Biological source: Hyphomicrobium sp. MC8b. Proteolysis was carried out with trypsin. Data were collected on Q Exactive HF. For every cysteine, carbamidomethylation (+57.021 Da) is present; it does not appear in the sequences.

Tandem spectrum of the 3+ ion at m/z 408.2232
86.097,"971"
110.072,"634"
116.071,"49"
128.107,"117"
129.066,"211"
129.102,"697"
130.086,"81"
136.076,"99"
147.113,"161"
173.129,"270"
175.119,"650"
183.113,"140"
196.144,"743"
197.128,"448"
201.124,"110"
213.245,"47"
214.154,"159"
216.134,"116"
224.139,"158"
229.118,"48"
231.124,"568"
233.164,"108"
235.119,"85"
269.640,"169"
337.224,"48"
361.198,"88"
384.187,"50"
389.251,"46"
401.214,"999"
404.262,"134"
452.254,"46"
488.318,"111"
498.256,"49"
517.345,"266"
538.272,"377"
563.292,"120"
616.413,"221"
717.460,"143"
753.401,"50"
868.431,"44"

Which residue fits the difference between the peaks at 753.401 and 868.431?
Gap: 115.030 | Match: aspartate (D) | Residue mass: 115.027

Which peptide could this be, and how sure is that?
QILDSKHPER
Confidence: 0.99

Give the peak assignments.
86.097: immonium L/I
110.072: immonium H
175.119: y1
201.124: int(LD-CO)
214.154: a2
216.134: int(SK)
224.139: b2-H2O
229.118: int(LD)
235.119: int(HP)
269.640: y4++
337.224: b3-H2O
384.187: y3-NH3
401.214: y3
452.254: b4-H2O
538.272: y4
753.401: y6
868.431: y7

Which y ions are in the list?
y1, y3, y4, y6 and y7.

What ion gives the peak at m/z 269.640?
m/z 269.640: y4++, the last 4 residues (HPER), charge 2+.

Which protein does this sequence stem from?
Large ribosomal subunit protein uL13 (rplM, A0A1I7ND39, Hyphomicrobium facile), residues 91 to 100.

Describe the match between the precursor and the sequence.
Taking 408.2228 as the calculated m/z, the error equals +1.0 ppm.